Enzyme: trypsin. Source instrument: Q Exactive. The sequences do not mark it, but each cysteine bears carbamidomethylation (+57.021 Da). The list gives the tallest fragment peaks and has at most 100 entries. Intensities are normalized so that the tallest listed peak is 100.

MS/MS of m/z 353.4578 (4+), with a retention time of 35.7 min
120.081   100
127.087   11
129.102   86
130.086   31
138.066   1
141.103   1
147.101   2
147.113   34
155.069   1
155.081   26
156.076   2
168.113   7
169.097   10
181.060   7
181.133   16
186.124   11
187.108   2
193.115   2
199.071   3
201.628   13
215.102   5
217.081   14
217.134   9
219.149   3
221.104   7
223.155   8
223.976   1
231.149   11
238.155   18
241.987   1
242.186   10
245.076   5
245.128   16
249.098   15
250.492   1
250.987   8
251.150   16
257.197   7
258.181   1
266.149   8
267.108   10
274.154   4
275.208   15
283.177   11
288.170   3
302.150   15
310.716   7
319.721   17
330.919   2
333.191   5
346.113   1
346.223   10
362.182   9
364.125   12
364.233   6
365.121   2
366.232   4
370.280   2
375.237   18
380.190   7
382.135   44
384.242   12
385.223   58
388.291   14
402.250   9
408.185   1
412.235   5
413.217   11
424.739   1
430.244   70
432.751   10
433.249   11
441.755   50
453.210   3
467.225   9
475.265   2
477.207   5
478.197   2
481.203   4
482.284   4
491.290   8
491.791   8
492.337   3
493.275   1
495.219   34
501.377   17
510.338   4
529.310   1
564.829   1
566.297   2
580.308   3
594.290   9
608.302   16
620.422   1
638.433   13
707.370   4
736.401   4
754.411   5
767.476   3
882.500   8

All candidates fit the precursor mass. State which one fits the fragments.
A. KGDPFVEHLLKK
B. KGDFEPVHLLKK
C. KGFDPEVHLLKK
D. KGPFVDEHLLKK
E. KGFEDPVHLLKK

D fits best. For the b and y ions, the match counts are 9 for A, 8 for B, 9 for C, 16 for D and 8 for E.

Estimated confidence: very high, 99%
Ion assignments: 120.081 is imm F, 127.087 is int GP-CO, 129.102 is y1-H2O, 130.086 is y1-NH3, 147.113 is y1, 155.081 is int GP, 168.113 is b2-H2O, 169.097 is b2-NH3, 186.124 is b2, 187.108 is int VD-CO, 215.102 is int VD, 217.081 is int DE-CO, 217.134 is int PF-CO, 223.155 is int HL-CO, 242.186 is int LK, 245.076 is int DE, 245.128 is int PF, 249.098 is int EH-H2O, 251.150 is int HL, 257.197 is y2-H2O, 258.181 is y2-NH3, 266.149 is b3-NH3, 267.108 is int EH, 275.208 is y2, 283.177 is b3, 302.150 is int GPF, 319.721 is y5^2+, 362.182 is int EHL-H2O, 364.125 is int DEH-H2O, 364.233 is int HLL, 370.280 is y3-H2O, 375.237 is y6-H2O^2+, 380.190 is int EHL, 382.135 is int DEH, 384.242 is y6^2+, 388.291 is y3, 402.250 is a4, 412.235 is b4-H2O, 413.217 is b4-NH3, 430.244 is b4, 432.751 is y7-H2O^2+, 433.249 is y7-H2O^2+ 13C, 441.755 is y7^2+, 481.203 is int VDEH, 482.284 is y8-H2O^2+, 491.290 is y8^2+, 491.791 is y8^2+ 13C, 492.337 is int HLLK, 493.275 is int EHLL, 495.219 is int DEHL, 501.377 is y4, 529.310 is b5, 564.829 is y9^2+, 638.433 is y5, 767.476 is y6, 882.500 is y7